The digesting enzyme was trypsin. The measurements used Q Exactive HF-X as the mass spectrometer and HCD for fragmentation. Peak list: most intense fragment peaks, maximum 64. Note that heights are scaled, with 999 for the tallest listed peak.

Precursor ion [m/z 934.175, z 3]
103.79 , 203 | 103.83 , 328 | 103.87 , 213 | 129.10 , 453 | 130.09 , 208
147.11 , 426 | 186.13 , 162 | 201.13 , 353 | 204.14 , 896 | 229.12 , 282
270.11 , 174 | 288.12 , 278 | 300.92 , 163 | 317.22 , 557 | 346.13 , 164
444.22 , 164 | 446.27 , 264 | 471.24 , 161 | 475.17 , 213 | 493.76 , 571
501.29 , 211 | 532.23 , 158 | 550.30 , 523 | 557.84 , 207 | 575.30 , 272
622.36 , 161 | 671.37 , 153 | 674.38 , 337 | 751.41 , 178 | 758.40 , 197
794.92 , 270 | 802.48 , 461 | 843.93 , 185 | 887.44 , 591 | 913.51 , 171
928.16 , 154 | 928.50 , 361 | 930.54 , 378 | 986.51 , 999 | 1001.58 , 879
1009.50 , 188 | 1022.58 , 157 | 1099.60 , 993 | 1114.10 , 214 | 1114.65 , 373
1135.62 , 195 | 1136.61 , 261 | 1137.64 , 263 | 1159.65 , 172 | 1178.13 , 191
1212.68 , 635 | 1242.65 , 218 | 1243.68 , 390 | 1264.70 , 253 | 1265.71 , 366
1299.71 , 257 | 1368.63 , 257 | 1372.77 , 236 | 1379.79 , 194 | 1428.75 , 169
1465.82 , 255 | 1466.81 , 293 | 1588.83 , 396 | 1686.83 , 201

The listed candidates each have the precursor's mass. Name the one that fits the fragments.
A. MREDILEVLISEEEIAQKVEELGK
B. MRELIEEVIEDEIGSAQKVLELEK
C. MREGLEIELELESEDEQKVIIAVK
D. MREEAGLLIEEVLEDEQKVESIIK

Candidate A: MREDILEVLISEEEIAQKVEELGK. Matches among the b and y ions: 27 for A, 2 for B, 4 for C and 1 for D.

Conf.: 99%
Assigned peaks: 129.10 -> y1-18, 130.09 -> y1-17, 147.11 -> y1, 186.13 -> y2-18, 201.13 -> internal IS, 204.14 -> y2, 229.12 -> internal DI, 317.22 -> y3, 346.13 -> internal SEE, 444.22 -> b7^2, 446.27 -> y4, 475.17 -> internal SEEE, 493.76 -> b8^2, 501.29 -> y9^2, 532.23 -> b4, 550.30 -> b9^2, 557.84 -> y10^2, 622.36 -> y11^2, 674.38 -> y6, 758.40 -> b6, 794.92 -> y14^2, 802.48 -> y7, 843.93 -> b14^2, 887.44 -> b7, 913.51 -> y8-17, 928.16 -> precursor-18^3, 928.50 -> precursor-17^3, 930.54 -> y8, 986.51 -> b8, 1001.58 -> y9, 1099.60 -> b9, 1178.13 -> b20^2, 1212.68 -> b10, 1242.65 -> b21^2, 1299.71 -> b11, 1428.75 -> b12, 1588.83 -> y14